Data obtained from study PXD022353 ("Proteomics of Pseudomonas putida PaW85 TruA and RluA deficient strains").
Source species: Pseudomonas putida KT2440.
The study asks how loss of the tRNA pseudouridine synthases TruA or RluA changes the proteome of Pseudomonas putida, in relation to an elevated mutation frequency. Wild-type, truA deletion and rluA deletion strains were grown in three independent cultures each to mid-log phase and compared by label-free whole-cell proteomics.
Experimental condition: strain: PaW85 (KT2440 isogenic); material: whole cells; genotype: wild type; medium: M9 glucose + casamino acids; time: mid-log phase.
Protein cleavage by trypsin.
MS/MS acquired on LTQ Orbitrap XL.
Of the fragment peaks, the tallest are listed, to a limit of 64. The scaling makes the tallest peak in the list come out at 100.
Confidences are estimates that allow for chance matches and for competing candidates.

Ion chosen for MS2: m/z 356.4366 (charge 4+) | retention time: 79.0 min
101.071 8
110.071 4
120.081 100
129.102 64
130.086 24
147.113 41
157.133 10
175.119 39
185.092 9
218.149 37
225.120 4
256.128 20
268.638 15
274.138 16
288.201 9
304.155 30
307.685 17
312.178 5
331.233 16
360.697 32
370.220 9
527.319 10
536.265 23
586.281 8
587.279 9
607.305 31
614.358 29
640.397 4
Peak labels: 175.119 y1, 360.697 y6²⁺, 607.305 y5, 304.155 y5²⁺, 536.265 y4, 256.128 b3-H2O, 274.138 b3, 268.638 y4²⁺, 185.092 b2-H2O, 101.071 immonium Q, 312.178 y2, 110.071 immonium H, 225.120 y3²⁺
Ranked matches:
* TTAMQAVLASHHR | 0.99
PTMs: none
Formula: C59H99N21O18S
Theoretical neutral mass: 1421.7198 Da
Share of listed intensity explained: 38%
Bond coverage: 7 of 12
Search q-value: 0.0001
Source protein: Cobyric acid synthase (cobQ, Q88M97)
Species: Pseudomonas putida
Precursor neutral mass: 1421.717 Da
Residues whose order the peaks leave open: T1-A3, M4-V7